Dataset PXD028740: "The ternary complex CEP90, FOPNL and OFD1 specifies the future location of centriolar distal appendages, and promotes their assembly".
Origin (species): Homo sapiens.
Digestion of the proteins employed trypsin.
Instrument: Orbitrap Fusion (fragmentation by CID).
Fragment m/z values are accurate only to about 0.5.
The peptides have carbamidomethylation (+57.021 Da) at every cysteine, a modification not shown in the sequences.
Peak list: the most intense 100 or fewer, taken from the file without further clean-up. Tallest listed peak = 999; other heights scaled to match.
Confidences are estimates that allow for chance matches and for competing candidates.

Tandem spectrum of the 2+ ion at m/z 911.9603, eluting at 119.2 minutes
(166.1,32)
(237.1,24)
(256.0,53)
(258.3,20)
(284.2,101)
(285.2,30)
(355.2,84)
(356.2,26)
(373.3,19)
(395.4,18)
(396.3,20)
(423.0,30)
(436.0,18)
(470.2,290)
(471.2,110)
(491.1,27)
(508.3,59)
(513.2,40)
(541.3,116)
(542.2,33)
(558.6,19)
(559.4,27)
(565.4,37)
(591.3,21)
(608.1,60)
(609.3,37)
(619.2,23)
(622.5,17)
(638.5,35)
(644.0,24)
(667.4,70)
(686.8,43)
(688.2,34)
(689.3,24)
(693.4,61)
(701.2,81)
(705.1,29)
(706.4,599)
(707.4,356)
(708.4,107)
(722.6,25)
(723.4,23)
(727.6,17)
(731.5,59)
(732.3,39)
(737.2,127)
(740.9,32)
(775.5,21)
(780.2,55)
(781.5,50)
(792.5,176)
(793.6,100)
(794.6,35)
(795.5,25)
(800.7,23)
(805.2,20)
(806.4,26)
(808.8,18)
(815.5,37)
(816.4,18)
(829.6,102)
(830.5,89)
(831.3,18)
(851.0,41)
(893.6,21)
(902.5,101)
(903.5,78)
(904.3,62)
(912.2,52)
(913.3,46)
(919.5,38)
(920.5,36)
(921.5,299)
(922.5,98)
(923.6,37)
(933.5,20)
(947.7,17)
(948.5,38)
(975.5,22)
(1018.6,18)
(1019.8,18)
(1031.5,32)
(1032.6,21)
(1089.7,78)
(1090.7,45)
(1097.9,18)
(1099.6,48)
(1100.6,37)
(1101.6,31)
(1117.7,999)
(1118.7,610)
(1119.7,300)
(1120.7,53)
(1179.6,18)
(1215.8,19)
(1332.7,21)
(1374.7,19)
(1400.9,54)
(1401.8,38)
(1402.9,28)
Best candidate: GLSHLGQVEPVPWADAF
Certainty: 0.99
PTMs: none | Monoisotopic mass: 1821.9050 Da | Protein: Ankyrin repeat domain-containing protein 11 (ANKRD11, Q6UB99) | Location: 2108-2124 | Neutral mass: 1821.906 Da | Cleavage: one end was not made by the enzyme | Order not fixed by the main ion series: G1-L5, P12-W13, A14-D15
Labelled peaks:
- 166.1: y1
- 237.1: y2
- 508.3: b5
- 565.4: b6
- 591.3: y5-H2O
- 693.4: b7
- 701.2: b13(2+)
- 706.4: y6
- 707.4: y6 13C
- 775.5: b8-NH3
- 792.5: b8
- 793.6: b8 13C
- 829.6: b16(2+)
- 893.6: a9
- 902.5: y8
- 921.5: b9
- 922.5: b9 13C
- 1018.6: b10
- 1031.5: y9
- 1032.6: y9 13C
- 1099.6: b11-H2O
- 1117.7: b11
- 1118.7: b11 13C
- 1400.9: b13
- 1401.8: b13 13C